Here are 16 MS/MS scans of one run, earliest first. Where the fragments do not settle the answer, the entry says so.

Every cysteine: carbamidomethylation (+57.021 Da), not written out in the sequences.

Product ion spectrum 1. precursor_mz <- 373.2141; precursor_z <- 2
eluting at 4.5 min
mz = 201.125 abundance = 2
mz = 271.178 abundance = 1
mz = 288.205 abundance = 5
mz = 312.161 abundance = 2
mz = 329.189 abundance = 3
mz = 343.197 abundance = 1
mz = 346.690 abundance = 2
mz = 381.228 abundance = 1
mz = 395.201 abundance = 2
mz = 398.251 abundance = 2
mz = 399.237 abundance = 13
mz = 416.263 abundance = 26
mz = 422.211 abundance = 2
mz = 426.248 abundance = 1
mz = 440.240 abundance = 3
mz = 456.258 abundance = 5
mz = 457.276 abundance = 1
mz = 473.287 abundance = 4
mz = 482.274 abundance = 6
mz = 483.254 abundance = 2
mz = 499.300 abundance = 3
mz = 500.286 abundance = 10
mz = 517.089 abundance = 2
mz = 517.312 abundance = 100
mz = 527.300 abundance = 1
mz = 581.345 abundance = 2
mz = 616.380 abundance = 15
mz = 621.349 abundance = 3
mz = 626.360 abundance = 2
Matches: unknown

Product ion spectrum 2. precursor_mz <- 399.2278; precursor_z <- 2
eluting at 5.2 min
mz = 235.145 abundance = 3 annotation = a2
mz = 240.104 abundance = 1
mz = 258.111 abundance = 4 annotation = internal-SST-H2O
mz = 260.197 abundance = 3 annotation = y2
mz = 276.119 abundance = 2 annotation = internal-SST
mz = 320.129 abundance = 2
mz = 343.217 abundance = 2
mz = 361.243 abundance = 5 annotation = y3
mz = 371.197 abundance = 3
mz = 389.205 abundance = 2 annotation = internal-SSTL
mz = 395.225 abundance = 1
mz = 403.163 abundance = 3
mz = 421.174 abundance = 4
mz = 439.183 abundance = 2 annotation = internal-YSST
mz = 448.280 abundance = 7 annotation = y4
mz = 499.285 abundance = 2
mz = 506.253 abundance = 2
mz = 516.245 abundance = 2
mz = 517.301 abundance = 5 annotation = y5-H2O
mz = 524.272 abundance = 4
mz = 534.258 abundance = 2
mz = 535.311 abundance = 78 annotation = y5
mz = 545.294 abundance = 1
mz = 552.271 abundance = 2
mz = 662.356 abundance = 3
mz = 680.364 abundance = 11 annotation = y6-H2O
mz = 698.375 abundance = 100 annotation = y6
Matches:
- VYSSTLK, probability 95%

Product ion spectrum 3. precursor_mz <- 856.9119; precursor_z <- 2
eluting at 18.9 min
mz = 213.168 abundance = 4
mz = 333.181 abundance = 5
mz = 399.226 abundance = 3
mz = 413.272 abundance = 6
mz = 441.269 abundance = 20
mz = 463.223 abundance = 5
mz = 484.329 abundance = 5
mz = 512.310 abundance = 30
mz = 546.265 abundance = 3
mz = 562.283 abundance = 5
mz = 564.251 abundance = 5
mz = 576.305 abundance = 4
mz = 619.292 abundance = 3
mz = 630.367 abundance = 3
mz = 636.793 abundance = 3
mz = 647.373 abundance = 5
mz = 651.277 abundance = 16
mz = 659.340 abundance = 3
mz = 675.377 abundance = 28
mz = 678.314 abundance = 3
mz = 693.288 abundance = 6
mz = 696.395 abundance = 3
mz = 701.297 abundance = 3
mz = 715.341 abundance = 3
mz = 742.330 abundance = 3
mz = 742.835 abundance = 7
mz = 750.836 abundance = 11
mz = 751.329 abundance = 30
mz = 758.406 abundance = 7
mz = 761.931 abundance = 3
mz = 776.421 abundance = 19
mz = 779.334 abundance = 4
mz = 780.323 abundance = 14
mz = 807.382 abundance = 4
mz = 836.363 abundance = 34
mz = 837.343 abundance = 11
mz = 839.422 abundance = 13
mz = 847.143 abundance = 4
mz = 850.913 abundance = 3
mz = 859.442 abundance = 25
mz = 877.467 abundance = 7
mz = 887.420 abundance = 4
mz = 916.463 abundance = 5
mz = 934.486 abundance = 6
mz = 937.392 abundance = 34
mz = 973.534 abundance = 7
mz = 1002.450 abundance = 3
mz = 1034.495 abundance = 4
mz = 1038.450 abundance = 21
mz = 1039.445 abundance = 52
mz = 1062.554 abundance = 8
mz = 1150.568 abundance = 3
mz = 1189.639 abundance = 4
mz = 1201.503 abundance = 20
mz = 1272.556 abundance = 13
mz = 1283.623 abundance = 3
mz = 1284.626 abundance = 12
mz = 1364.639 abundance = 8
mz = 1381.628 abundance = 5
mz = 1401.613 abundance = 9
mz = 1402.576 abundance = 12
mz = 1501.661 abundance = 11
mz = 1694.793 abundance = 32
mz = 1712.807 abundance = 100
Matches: unidentified

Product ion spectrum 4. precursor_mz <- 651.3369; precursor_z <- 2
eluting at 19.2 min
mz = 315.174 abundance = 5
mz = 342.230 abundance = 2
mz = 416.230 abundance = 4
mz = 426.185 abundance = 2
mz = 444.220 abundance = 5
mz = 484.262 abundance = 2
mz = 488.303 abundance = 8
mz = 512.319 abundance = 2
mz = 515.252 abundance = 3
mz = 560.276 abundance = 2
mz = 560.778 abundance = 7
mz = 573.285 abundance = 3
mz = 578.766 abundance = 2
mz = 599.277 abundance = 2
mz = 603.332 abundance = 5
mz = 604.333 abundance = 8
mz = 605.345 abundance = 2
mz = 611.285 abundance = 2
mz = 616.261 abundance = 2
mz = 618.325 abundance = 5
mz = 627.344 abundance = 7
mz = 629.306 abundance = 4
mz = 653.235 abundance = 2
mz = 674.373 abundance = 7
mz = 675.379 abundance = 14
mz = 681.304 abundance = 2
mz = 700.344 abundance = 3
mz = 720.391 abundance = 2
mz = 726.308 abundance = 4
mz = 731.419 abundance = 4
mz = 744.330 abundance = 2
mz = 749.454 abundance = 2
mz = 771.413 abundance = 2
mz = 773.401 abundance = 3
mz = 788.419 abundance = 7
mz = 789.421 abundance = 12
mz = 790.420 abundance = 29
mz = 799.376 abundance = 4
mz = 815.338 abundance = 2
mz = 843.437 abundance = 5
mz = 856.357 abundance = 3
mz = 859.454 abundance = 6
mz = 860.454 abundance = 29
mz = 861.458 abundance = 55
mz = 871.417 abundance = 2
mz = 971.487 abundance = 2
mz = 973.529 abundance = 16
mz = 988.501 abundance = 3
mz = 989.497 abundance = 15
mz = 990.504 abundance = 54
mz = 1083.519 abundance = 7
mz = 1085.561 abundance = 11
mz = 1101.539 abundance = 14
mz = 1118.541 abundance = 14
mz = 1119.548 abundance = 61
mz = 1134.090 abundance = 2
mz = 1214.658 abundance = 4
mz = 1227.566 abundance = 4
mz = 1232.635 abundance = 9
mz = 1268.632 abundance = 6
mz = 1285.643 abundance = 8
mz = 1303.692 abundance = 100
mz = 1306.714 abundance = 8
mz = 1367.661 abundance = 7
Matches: unknown

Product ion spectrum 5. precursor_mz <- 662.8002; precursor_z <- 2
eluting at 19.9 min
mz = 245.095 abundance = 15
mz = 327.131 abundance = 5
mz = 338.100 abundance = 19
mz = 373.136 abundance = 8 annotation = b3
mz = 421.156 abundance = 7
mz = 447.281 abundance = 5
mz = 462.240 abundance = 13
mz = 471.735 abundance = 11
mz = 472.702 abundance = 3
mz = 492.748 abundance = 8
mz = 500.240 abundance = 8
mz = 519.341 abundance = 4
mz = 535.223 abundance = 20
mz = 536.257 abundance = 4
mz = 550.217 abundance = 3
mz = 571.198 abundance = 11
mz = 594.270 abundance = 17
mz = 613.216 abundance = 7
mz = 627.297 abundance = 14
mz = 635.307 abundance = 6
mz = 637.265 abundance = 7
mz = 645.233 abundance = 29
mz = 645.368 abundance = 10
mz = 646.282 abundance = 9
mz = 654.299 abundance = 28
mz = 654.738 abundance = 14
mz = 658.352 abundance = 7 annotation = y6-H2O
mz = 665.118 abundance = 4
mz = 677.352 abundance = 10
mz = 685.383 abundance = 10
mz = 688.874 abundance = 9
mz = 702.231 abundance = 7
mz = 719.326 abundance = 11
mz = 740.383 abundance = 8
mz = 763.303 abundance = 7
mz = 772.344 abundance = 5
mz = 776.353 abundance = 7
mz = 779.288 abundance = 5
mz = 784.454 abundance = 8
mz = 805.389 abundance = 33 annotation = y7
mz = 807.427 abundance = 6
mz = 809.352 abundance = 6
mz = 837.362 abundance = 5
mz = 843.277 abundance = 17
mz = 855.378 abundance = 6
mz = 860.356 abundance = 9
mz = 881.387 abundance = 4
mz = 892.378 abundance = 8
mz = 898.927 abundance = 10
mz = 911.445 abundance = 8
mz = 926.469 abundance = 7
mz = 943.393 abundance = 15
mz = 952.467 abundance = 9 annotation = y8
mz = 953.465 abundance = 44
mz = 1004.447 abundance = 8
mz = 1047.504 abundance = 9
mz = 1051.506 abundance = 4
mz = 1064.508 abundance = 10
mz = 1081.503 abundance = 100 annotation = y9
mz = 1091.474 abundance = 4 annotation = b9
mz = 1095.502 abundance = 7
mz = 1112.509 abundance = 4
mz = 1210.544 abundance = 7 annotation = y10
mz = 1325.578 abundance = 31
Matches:
- NEEFEEIAESK, probability 75%

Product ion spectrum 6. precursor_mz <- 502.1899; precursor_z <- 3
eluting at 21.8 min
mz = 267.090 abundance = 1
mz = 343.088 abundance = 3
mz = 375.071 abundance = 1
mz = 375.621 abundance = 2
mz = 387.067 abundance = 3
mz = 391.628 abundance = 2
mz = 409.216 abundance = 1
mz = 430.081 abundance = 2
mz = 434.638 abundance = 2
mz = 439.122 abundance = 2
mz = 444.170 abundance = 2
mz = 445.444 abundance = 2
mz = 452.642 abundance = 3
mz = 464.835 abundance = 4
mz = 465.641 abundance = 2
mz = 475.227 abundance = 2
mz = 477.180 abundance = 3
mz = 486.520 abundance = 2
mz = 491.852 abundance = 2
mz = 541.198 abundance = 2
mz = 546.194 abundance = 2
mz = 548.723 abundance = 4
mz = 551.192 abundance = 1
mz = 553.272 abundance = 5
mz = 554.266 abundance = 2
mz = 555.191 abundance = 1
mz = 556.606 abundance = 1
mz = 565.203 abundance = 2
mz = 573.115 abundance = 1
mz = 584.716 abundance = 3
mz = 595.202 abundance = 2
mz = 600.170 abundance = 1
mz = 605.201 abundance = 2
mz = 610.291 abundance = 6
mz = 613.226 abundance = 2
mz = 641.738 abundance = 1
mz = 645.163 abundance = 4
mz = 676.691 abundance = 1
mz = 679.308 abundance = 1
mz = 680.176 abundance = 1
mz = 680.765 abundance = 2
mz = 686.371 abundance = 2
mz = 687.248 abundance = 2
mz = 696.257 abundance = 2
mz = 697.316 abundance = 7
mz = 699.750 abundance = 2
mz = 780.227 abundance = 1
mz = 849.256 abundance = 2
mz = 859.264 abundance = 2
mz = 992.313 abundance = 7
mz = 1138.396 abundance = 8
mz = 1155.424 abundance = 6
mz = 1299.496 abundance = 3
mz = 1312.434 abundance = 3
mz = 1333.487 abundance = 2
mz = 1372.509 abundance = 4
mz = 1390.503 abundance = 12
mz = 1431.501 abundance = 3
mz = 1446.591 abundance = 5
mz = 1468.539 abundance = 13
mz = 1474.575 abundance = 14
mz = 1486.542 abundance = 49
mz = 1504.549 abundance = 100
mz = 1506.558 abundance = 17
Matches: no peptide assigned

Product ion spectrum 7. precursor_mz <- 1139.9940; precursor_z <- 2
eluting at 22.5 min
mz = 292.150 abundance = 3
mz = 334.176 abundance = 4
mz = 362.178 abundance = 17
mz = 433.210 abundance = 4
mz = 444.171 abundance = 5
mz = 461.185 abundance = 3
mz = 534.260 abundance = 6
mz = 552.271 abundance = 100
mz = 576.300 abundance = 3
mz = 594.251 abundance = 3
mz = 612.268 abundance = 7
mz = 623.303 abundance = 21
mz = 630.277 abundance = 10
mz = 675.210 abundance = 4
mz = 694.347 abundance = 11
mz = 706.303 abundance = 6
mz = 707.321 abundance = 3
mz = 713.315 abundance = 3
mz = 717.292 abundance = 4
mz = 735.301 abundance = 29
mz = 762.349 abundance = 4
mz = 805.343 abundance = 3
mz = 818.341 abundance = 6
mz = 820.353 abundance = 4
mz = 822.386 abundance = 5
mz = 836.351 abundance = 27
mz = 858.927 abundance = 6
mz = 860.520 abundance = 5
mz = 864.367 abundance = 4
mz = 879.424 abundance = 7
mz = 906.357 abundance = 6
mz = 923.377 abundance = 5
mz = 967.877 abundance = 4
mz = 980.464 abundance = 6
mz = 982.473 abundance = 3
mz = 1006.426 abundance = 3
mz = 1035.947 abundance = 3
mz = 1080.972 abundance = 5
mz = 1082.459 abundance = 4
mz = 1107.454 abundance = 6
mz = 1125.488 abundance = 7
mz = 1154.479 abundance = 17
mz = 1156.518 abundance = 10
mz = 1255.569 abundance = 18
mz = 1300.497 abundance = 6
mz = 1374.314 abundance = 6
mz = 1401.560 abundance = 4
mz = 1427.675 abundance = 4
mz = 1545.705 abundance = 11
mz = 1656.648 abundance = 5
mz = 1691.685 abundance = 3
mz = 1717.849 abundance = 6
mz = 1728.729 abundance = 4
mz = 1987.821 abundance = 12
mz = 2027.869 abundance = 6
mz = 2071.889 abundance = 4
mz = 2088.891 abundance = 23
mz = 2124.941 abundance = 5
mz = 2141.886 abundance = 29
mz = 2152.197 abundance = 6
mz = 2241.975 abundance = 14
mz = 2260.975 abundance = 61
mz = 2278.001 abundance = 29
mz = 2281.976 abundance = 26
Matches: not identified

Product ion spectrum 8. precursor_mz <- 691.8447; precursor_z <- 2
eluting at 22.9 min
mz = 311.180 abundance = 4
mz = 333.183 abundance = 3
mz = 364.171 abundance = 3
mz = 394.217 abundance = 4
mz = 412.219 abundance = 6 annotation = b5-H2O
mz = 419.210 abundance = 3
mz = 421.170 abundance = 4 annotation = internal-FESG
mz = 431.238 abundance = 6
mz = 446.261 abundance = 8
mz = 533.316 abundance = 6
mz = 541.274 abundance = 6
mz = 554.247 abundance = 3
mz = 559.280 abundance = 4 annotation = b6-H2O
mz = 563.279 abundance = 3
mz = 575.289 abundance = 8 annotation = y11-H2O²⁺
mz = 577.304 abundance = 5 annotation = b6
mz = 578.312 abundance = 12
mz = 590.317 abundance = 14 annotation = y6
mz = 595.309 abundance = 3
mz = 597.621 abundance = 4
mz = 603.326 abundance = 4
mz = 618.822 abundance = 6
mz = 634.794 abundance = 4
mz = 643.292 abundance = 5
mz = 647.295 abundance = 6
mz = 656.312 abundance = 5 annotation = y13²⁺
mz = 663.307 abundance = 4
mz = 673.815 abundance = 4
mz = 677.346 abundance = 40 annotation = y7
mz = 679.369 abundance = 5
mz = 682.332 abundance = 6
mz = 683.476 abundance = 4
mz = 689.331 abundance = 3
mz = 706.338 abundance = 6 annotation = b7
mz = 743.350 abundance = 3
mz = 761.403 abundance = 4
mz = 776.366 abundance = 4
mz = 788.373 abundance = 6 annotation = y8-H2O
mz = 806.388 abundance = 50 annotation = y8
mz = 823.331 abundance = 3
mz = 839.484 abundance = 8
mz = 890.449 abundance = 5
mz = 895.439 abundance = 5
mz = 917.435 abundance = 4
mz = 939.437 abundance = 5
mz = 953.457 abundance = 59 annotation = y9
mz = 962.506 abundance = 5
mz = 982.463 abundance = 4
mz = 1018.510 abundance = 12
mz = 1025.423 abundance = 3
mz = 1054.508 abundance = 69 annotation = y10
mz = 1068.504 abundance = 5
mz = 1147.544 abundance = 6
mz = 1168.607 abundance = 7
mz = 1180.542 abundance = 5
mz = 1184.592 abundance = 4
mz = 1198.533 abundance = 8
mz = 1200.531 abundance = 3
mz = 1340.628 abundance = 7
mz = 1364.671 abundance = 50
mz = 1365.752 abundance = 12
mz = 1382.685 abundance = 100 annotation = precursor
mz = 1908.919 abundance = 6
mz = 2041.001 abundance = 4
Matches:
- AGSLTFESGTGLDK, probability 90%

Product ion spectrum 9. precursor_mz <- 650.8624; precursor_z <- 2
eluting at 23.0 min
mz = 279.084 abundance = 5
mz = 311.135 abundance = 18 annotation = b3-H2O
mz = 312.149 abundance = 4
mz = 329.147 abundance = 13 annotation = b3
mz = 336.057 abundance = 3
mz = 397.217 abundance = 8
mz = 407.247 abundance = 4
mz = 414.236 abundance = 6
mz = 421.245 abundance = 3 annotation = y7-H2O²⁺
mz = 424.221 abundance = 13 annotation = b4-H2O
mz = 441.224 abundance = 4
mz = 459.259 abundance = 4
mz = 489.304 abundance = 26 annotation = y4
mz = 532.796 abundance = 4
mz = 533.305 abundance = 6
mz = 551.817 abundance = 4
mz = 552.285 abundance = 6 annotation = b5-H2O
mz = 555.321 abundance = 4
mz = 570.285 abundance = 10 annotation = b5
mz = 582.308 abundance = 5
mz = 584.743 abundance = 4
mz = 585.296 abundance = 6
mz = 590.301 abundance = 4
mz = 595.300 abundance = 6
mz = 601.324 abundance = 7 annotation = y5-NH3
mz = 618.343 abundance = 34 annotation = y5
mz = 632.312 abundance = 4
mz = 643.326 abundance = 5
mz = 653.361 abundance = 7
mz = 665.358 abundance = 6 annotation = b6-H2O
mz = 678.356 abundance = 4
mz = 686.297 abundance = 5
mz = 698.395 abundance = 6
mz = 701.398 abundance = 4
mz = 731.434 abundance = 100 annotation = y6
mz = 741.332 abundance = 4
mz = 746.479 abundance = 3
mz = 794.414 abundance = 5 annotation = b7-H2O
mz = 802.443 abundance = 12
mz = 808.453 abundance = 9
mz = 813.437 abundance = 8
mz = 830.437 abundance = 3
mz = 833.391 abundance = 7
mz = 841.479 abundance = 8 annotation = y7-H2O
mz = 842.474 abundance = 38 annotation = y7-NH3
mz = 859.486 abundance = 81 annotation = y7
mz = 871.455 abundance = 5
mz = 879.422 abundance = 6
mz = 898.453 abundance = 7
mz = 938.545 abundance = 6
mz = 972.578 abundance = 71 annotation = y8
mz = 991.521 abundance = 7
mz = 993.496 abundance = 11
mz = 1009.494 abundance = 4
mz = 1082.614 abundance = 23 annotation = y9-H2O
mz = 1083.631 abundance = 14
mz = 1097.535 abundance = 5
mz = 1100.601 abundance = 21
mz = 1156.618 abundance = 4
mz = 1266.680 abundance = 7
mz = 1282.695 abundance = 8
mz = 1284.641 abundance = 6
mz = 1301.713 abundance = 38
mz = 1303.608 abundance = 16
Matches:
- EAQLQLETLQK, probability 98%

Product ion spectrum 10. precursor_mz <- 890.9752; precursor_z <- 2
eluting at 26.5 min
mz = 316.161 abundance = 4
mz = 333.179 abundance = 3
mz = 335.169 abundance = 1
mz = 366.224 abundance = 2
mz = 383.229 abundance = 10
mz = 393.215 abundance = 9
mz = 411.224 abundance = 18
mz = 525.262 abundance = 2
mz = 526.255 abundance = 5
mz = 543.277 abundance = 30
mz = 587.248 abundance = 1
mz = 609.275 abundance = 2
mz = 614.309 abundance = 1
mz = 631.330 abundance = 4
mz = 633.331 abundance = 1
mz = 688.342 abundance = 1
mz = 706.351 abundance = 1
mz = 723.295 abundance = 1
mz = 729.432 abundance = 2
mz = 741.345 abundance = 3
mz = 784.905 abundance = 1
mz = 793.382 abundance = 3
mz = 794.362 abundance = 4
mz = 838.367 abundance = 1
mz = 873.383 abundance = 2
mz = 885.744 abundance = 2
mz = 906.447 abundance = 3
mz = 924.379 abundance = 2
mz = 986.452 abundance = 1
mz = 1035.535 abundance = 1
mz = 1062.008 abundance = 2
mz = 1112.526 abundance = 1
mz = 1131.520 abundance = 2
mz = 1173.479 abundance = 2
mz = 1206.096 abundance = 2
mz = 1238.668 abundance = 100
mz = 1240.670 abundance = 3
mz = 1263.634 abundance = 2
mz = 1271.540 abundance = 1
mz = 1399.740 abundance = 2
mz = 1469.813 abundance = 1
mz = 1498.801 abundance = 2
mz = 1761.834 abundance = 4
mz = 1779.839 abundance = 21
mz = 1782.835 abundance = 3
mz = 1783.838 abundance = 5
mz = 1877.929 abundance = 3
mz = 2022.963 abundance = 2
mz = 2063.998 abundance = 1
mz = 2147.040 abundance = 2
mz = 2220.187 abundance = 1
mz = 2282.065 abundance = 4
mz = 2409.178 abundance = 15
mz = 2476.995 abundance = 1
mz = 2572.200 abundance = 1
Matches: unknown

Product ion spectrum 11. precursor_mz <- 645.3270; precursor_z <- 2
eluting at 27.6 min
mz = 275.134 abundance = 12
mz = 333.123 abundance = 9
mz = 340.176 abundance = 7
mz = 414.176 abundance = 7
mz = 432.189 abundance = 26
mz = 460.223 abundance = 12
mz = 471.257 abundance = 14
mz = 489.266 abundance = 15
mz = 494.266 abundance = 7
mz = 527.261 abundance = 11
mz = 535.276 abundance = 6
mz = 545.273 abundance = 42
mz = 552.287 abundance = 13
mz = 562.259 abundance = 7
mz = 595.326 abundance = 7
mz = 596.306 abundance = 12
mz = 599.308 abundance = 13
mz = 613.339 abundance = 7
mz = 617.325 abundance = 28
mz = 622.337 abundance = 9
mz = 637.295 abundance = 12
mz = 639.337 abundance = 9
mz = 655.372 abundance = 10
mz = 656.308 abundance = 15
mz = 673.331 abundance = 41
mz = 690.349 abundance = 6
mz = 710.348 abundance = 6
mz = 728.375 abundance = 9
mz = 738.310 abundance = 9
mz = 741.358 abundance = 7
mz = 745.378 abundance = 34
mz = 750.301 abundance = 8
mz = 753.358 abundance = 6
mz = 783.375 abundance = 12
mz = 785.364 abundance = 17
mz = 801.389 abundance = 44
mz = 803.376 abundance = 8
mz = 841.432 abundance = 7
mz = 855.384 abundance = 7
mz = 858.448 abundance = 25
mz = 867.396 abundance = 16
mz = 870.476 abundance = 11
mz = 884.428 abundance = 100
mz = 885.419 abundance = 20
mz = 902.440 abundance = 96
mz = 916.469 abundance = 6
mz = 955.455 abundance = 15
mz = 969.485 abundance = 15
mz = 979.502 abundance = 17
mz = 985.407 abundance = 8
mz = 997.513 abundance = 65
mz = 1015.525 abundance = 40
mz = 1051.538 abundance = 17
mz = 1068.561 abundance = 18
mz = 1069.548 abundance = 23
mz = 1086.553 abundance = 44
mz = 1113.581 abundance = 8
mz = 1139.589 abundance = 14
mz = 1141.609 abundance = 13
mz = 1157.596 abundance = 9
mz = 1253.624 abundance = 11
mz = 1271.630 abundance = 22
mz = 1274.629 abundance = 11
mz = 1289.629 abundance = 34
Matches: unidentified

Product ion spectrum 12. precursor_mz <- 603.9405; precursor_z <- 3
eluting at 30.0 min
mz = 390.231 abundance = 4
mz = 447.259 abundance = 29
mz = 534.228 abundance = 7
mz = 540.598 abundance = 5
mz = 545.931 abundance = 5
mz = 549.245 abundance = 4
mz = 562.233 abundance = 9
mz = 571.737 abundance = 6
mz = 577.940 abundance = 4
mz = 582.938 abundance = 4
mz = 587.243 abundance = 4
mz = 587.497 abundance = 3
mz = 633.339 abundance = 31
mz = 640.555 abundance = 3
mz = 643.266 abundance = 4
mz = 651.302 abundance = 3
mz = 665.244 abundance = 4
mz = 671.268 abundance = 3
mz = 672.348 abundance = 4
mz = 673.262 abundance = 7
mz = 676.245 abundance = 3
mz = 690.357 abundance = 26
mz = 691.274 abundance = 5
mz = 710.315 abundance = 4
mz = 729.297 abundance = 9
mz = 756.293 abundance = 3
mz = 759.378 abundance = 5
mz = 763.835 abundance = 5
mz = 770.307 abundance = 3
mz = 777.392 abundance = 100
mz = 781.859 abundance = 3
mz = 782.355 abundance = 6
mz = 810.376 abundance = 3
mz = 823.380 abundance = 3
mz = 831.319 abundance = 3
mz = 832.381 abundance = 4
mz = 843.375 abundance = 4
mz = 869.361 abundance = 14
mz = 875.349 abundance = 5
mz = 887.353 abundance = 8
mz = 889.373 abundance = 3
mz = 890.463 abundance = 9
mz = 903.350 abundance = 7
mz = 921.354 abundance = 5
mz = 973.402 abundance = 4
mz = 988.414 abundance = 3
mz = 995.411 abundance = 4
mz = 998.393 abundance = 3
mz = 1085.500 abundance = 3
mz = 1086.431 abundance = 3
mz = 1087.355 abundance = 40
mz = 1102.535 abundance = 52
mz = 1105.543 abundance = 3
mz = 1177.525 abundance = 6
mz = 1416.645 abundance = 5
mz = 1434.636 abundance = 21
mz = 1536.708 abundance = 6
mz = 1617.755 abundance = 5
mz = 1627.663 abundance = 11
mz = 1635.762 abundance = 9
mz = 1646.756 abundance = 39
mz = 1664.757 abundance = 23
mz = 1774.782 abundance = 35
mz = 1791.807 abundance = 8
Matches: unknown

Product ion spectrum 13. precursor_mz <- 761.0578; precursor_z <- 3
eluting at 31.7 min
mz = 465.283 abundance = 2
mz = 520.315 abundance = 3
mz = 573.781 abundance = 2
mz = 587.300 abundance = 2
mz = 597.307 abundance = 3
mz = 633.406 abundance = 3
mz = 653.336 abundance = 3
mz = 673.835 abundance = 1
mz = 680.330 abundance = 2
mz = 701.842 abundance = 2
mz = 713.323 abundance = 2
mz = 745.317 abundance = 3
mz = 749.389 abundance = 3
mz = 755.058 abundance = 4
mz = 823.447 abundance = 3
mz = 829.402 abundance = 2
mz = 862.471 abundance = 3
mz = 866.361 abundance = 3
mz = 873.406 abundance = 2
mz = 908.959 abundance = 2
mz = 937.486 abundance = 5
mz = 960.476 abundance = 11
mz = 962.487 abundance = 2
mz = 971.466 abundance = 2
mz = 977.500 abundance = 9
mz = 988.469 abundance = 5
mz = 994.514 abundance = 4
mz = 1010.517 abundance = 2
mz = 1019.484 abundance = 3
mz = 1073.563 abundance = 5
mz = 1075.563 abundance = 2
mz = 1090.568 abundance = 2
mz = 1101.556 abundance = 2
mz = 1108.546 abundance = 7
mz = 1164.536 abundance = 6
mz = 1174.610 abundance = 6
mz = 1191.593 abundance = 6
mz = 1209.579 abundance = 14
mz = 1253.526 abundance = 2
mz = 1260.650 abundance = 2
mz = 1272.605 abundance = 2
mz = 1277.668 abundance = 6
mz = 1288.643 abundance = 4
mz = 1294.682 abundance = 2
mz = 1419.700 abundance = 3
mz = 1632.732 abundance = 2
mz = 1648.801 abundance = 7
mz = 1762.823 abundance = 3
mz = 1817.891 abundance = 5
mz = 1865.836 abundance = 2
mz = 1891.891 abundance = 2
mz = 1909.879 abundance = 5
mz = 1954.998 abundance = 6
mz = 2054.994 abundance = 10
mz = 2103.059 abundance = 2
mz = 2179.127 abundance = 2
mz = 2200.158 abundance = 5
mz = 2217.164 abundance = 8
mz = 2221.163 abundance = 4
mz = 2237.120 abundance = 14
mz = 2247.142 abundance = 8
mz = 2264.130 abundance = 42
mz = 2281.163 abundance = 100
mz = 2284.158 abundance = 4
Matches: no confident match

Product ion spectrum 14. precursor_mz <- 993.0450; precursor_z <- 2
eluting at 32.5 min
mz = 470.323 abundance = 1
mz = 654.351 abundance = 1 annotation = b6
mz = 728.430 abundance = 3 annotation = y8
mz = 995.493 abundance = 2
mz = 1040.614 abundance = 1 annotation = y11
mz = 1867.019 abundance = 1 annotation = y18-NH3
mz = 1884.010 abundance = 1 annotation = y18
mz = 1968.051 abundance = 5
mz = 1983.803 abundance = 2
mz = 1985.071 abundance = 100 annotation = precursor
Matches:
- TPQIVDQYAQIGGGSPILK, probability 60%

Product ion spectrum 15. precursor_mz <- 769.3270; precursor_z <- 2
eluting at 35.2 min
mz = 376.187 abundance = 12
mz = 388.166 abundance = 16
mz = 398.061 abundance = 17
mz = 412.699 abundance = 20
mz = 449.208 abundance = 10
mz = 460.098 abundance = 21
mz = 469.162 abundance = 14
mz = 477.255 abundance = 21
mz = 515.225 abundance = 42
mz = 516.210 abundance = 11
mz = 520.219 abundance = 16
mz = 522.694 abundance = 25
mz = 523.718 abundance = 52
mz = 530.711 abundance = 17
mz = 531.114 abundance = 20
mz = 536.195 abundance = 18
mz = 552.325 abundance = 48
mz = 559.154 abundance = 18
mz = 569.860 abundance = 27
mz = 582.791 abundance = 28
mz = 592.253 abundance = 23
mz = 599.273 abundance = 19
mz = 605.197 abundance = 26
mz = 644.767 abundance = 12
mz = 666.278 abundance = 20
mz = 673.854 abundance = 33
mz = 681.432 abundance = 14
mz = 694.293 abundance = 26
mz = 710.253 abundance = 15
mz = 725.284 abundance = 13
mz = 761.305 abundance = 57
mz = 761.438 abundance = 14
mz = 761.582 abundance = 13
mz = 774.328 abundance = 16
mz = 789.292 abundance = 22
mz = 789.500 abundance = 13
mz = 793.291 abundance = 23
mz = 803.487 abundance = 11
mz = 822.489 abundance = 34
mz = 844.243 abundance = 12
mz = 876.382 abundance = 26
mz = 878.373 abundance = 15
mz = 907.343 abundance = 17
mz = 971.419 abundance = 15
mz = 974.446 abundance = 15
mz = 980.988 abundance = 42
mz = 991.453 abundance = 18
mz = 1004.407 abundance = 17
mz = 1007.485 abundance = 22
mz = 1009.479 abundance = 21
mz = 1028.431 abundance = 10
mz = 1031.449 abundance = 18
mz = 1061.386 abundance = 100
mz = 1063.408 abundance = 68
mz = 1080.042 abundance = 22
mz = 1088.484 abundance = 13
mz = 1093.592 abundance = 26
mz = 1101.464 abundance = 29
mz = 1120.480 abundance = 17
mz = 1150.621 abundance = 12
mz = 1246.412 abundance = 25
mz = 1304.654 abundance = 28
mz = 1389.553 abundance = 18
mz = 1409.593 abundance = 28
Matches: unknown

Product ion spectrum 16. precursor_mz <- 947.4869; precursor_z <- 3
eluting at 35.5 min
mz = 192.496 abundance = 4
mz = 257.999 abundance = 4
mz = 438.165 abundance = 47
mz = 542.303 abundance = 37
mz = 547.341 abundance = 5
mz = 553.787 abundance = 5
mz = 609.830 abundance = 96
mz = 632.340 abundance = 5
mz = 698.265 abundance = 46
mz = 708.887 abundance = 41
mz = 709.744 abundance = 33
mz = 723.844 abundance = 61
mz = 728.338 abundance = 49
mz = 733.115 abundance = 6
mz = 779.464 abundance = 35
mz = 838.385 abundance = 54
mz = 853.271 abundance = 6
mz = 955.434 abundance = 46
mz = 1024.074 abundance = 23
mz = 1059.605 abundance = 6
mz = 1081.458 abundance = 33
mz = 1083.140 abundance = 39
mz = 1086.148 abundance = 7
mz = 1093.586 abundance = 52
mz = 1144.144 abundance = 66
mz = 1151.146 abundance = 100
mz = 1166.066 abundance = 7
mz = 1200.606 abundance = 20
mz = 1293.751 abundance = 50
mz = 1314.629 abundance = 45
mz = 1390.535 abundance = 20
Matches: no reliable match

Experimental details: Sample organism: Phytophthora nicotianae. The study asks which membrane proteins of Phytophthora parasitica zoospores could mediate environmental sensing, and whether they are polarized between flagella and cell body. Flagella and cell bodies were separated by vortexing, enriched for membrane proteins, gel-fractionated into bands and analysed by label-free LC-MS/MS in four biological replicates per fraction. Experimental condition: material: zoospore cell body membrane fraction; time: zoospore stage; medium: V8 liquid medium, then 2% water agar for 7 days, zoospores released in water; extract: membrane-enriched (Mem-PER), SDS-PAGE gel band in-gel tryptic digest. For digestion, trypsin was used. The instrument used was timsTOF Pro.